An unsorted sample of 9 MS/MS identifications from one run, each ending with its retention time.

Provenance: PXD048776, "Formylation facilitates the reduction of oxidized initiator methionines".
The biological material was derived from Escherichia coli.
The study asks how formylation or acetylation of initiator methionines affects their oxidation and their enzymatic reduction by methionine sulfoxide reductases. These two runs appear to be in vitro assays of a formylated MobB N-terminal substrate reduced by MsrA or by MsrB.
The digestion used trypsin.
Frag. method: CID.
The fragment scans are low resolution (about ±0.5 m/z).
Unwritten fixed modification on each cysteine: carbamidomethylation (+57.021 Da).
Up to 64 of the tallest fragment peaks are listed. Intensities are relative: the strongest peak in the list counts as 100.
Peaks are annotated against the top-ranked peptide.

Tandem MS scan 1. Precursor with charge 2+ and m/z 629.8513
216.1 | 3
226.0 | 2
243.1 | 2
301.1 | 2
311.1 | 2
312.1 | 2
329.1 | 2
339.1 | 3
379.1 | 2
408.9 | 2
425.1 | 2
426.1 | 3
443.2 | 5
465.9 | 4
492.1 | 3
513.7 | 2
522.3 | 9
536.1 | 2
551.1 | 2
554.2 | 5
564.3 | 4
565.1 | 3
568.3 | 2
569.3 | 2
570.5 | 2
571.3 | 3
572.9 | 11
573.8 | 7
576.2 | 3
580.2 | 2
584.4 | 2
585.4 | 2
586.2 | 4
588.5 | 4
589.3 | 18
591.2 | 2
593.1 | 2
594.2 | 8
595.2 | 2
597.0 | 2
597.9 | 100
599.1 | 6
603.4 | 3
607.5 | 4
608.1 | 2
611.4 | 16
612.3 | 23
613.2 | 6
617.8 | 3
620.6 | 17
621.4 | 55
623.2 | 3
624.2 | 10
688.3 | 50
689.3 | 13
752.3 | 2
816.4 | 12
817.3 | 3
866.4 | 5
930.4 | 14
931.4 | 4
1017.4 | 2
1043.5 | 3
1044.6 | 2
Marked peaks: [(379.1, "y3+"), (492.1, "y4+"), (688.3, "y6+"), (816.4, "y7+"), (930.4, "y8+"), (1043.5, "y9+"), (522.3, "y9++"), (572.9, "y10++"), (216.1, "b2+"), (329.1, "b3+"), (443.2, "b4+"), (571.3, "b5+"), (425.1, "b4-H2O+"), (426.1, "b4-NH3+"), (554.2, "b5-NH3+"), (620.6, "precursor-H2O++"), (689.3, "y6+ 13C"), (817.3, "y7+ 13C"), (931.4, "y8+ 13C"), (1044.6, "y9+ 13C")]
Potential peptides:
  NTLNKPVIM(+15.99)GR (very high)
RT: 27.6 min

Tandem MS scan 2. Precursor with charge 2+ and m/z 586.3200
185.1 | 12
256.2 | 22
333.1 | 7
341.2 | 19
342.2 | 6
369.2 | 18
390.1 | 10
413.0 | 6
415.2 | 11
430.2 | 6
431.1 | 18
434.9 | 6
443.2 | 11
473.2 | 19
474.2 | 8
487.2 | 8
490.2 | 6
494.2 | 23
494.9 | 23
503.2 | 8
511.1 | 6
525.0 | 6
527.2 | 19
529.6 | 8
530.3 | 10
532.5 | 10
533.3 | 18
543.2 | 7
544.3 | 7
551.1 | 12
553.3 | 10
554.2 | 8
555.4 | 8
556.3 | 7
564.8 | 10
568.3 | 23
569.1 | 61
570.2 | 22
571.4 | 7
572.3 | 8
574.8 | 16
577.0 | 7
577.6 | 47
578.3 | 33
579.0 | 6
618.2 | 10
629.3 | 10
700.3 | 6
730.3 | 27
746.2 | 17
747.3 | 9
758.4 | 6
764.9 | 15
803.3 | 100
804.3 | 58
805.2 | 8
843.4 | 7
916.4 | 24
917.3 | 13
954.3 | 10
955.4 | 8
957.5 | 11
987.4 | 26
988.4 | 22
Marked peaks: [(333.1, "y3+"), (390.1, "y4+"), (503.2, "y5+"), (618.2, "y6+"), (746.2, "y7+"), (803.3, "y8+"), (916.4, "y9+"), (987.4, "y10+"), (494.2, "y10++"), (529.6, "y11++"), (185.1, "b2+"), (256.2, "b3+"), (369.2, "b4+"), (954.3, "b10+"), (341.2, "a4+"), (577.6, "precursor-H2O++"), (578.3, "precursor-NH3++"), (747.3, "y7+ 13C"), (804.3, "y8+ 13C"), (917.3, "y9+ 13C")]
Potential peptides:
  IAAIGQDLGDAK (very high)
RT: 47.1 min

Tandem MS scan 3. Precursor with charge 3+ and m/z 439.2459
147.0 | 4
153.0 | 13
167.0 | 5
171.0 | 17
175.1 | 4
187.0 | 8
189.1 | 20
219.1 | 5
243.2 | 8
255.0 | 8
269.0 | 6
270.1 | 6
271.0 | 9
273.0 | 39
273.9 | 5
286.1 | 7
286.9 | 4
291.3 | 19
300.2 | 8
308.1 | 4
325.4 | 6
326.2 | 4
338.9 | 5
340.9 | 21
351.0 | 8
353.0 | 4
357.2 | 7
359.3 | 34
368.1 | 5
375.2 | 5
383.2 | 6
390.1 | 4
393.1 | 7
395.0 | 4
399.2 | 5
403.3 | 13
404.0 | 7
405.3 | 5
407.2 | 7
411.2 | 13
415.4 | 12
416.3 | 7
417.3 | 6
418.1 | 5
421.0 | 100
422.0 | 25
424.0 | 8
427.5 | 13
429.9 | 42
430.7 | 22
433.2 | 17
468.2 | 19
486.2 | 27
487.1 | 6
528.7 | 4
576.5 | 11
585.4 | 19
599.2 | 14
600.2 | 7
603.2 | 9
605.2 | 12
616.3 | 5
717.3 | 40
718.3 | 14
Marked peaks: [(147.0, "y1+"), (603.2, "y5+"), (717.3, "y6+"), (286.1, "b2+"), (399.2, "b3+"), (486.2, "b4+"), (599.2, "b5+"), (300.2, "b5++"), (357.2, "b6++"), (528.7, "b9++"), (585.4, "b10++"), (269.0, "b2-NH3+"), (468.2, "b4-H2O+"), (291.3, "b5-H2O++"), (359.3, "y6++ or y3+"), (433.2, "precursor-H2O+++"), (487.1, "b4+ 13C"), (600.2, "b5+ 13C"), (718.3, "y6+ 13C")]
Potential peptides:
  RELSINDEVIK (very high)
RT: 46.9 min

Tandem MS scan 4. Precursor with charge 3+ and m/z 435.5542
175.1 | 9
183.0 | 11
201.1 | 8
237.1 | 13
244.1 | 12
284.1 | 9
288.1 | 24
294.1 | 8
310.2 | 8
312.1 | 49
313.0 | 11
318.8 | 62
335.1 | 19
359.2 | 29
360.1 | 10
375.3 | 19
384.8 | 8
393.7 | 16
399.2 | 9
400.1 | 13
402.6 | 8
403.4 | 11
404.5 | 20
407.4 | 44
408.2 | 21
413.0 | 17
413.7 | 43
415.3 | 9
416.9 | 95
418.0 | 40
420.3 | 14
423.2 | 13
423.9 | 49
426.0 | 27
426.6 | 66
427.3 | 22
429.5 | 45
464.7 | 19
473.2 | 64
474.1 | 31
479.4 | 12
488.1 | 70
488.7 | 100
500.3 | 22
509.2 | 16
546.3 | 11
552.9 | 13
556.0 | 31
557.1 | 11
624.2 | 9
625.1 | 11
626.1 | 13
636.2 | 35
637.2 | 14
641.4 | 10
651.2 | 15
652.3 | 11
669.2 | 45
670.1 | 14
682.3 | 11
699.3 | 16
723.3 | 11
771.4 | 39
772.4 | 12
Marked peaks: [(175.1, "y1+"), (288.1, "y2+"), (359.2, "y3+"), (473.2, "y4+"), (636.2, "y5+"), (318.8, "y5++"), (375.3, "y6++"), (488.7, "y8++"), (552.9, "y9++"), (201.1, "b2+"), (669.2, "b6+"), (335.1, "b6++"), (416.9, "b7++"), (509.2, "b9++"), (183.0, "b2-H2O+"), (312.1, "b3-H2O+"), (399.2, "a4+"), (429.5, "precursor-H2O+++"), (360.1, "y3+ 13C"), (637.2, "y5+ 13C"), (670.1, "b6+ 13C")]
Potential peptides:
  EAEPEIYNAIR (very high)
RT: 58.8 min

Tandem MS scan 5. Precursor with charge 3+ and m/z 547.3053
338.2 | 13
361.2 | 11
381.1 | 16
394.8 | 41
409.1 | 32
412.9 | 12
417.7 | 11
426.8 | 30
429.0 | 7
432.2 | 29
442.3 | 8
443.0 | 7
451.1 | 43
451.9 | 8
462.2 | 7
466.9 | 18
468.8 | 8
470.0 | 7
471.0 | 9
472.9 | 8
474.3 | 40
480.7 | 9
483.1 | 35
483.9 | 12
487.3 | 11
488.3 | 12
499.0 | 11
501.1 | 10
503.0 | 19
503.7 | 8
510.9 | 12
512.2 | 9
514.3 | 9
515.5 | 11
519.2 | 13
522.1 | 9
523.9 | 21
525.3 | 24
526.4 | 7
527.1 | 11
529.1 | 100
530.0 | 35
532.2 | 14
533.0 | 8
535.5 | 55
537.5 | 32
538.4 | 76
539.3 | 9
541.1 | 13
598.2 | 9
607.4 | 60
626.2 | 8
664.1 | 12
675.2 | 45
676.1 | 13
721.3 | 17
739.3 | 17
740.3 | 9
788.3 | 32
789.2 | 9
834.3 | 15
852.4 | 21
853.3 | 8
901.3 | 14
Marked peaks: [(432.2, "y3+"), (675.2, "y5+"), (338.2, "y5++"), (788.3, "y6+"), (394.8, "y6++"), (901.3, "y7+"), (451.1, "y7++"), (607.4, "y10++"), (626.2, "b6+"), (739.3, "b7+"), (852.4, "b8+"), (426.8, "b8++"), (483.1, "b9++"), (409.1, "b4-H2O+"), (474.3, "b9-H2O++"), (538.4, "b10-H2O++"), (676.1, "y5+ 13C"), (740.3, "b7+ 13C"), (789.2, "y6+ 13C"), (853.3, "b8+ 13C")]
Potential peptides:
  EALIQAIILQDQER (very high)
RT: 92.5 min

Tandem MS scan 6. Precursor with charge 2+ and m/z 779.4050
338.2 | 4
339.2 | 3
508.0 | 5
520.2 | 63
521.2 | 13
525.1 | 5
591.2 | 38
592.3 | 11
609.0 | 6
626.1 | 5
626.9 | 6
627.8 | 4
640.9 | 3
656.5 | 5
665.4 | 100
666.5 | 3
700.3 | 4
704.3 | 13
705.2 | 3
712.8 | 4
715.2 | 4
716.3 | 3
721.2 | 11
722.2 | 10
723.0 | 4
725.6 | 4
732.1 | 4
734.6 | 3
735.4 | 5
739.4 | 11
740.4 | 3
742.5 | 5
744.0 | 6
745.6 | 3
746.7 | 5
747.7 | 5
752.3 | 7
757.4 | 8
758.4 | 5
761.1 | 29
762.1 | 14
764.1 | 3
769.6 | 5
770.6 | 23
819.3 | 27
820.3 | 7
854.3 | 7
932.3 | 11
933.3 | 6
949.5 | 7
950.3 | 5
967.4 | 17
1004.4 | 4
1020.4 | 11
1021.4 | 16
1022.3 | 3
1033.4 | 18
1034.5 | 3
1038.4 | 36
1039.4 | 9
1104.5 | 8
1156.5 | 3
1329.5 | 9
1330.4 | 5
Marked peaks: [(520.2, "y4+"), (591.2, "y5+"), (704.3, "y6+"), (819.3, "y7+"), (932.3, "y8+"), (1033.4, "y9+"), (1104.5, "y10+"), (1329.5, "y12+"), (665.4, "y12++"), (525.1, "b5+"), (626.1, "b6+"), (739.4, "b7+"), (854.3, "b8+"), (967.4, "b9+"), (1038.4, "b10+"), (508.0, "b5-NH3+"), (721.2, "b7-H2O+"), (949.5, "b9-H2O+"), (1020.4, "b10-H2O+"), (1021.4, "b10-NH3+"), (770.6, "precursor-H2O++"), (521.2, "y4+ 13C"), (592.3, "y5+ 13C"), (705.2, "y6+ 13C"), (740.4, "b7+ 13C"), (820.3, "y7+ 13C"), (933.3, "y8+ 13C"), (1022.3, "b10-NH3+ 13C"), (1034.5, "y9+ 13C"), (1039.4, "b10+ 13C"), (1330.4, "y12+ 13C")]
Potential peptides:
  NNPQATIDIAPTFR (very high)
RT: 67.5 min

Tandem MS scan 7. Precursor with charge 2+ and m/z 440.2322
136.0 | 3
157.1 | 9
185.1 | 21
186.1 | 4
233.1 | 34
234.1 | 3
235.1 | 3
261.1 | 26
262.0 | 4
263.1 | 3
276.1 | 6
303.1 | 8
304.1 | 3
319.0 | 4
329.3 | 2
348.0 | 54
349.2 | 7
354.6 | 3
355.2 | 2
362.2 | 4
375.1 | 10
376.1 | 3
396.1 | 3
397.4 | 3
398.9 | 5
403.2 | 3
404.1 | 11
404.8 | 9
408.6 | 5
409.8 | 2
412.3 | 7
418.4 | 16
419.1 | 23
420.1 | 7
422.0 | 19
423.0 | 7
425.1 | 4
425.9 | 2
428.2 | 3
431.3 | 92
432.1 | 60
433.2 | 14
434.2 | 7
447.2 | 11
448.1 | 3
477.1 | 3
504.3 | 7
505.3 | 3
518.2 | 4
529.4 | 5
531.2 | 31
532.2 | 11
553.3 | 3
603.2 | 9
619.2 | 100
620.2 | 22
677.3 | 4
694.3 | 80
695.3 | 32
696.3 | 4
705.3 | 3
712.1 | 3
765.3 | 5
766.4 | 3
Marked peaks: [(403.2, "y3+"), (518.2, "y4+"), (619.2, "y5+"), (261.1, "b2+"), (362.2, "b3+"), (477.1, "b4+"), (705.3, "b6+"), (157.1, "y1-H2O+"), (233.1, "a2+"), (431.3, "precursor-H2O++"), (620.2, "y5+ 13C")]
Potential peptides:
  FITDVER (high)
RT: 41.1 min

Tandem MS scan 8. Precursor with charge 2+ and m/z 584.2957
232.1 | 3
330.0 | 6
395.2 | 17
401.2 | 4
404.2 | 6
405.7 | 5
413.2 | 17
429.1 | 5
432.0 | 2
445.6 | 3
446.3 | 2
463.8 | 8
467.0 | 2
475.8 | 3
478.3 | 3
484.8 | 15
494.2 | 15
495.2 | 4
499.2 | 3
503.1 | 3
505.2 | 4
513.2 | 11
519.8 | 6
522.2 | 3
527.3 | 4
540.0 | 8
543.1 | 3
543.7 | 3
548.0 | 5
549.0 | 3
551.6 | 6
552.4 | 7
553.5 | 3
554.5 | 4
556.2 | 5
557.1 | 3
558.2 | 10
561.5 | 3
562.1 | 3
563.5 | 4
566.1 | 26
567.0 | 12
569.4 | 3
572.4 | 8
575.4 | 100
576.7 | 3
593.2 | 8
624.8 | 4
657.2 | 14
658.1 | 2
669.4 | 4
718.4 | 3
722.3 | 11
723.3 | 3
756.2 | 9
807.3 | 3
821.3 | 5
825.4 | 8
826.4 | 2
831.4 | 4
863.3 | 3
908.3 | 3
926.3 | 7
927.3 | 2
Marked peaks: [(232.1, "y2+"), (395.2, "y3+"), (494.2, "y4+"), (593.2, "y5+"), (722.3, "y6+"), (821.3, "y7+"), (484.8, "y8++"), (446.3, "b4+"), (330.0, "b3-NH3+"), (429.1, "b4-NH3+"), (558.2, "b5-NH3+"), (657.2, "b6-NH3+"), (575.4, "precursor-H2O++"), (495.2, "y4+ 13C"), (658.1, "b6-NH3+ 13C"), (723.3, "y6+ 13C")]
Potential peptides:
  QAM(+15.99)VEVVYGR (very high)
RT: 39.5 min

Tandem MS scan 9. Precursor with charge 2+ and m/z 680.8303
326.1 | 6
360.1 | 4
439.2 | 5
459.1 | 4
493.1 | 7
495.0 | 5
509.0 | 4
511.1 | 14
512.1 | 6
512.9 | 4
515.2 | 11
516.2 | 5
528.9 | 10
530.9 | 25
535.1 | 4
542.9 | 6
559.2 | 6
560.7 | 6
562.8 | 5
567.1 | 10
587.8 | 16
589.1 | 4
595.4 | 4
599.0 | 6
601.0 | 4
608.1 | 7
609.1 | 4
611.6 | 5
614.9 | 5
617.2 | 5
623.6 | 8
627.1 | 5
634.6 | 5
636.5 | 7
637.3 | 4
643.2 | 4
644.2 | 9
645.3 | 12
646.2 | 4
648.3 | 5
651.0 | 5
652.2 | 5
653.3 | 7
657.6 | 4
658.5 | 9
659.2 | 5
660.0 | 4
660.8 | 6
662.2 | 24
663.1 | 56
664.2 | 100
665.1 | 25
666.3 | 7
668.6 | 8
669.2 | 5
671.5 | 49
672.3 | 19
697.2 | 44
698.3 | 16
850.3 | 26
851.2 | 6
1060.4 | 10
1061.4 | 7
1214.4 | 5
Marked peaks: [(567.1, "y5+"), (664.2, "y6+"), (850.3, "y7+"), (1060.4, "y9+"), (530.9, "y9++"), (559.2, "y10++"), (587.8, "y11++"), (511.1, "b6+"), (697.2, "b7+"), (1214.4, "b12+"), (493.1, "b6-H2O+"), (669.2, "a7+"), (671.5, "precursor-H2O++"), (512.1, "b6+ 13C"), (665.1, "y6+ 13C"), (698.3, "b7+ 13C"), (851.2, "y7+ 13C"), (1061.4, "y9+ 13C")]
Potential peptides:
  DAGGPLWPDSFAK (very high)
RT: 79.8 min